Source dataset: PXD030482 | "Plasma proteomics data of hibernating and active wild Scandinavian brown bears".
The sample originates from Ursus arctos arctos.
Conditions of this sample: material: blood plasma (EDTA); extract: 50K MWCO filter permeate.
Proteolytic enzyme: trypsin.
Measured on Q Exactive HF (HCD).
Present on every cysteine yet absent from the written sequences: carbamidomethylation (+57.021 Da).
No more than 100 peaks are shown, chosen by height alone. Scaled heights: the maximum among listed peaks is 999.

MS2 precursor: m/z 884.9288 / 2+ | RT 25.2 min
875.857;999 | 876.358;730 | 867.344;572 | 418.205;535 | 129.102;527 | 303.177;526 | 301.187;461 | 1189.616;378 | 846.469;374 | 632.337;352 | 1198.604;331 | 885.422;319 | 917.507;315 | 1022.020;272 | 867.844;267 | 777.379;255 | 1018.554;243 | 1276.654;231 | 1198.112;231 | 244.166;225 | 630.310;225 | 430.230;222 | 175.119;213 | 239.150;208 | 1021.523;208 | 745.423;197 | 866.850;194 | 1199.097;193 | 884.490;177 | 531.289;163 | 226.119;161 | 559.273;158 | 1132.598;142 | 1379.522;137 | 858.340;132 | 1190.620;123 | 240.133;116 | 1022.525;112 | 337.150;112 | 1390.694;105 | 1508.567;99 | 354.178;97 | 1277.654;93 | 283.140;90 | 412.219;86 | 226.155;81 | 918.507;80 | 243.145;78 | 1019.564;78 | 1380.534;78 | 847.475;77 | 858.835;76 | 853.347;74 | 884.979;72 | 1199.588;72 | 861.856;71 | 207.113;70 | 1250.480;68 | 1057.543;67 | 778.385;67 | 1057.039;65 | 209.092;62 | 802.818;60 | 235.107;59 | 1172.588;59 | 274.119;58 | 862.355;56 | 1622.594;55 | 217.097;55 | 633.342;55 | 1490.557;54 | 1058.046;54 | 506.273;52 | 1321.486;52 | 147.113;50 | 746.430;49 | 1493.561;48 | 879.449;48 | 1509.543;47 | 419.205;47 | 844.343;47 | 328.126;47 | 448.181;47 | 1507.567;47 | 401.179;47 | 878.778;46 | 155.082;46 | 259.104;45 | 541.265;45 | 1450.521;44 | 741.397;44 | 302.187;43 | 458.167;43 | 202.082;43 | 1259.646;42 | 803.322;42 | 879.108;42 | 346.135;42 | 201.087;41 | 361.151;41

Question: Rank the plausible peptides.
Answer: FSGSNSGNTATLTIS(fo)GAR (90%)

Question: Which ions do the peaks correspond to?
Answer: 175.12: y1 +R | 303.18: y3 +GA | 418.21: y4 +S(fo) | 531.29: y5 +I | 632.34: y6 +T | 745.42: y7 +L | 846.47: y8 +T | 917.51: y9 +A | 1018.55: y10 +T | 1132.60: y11 +N | 1189.62: y12 +G | 1276.65: y13 +S | 1390.69: y14 +N | 235.11: b2 +FS | 401.18: y4-NH3 | 1172.59: y12-NH3 | 630.31: y13-NH3^2 | 217.10: b2-H2O | 274.12: b3-H2O | 361.15: b4-H2O | 207.11: a2 | 259.10: int GSN | 346.14: int SGSN | 419.21: y4 iso1 | 633.34: y6 iso1 | 746.43: y7 iso1 | 847.48: y8 iso1 | 918.51: y9 iso1 | 1019.56: y10 iso1 | 1190.62: y12 iso1 | 1277.65: y13 iso1